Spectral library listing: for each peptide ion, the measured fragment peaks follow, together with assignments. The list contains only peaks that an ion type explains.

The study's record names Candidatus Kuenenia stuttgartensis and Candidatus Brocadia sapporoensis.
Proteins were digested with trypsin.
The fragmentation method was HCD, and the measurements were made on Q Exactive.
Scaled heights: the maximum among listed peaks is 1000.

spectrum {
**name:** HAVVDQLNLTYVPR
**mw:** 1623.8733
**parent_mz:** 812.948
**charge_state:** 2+
ProductMz	rel. int.	Annotation
136.076	464	Imm-Y
175.120	572	y1+
181.110	378	a2+
209.104	1000	b2+
272.173	249	y2+
290.163	481	b3-H2O+
308.173	300	b3+
407.243	96	b4+
442.232	384	int(VVDQ)
534.307	90	y4+
552.317	284	y9++
650.327	85	b6+
862.478	116	y7+
1103.630	269	y9+
1218.651	293	y10+
1317.726	291	y11+
1416.792	336	y12+
1487.820	145	y13+
}
Chance of being right: 99%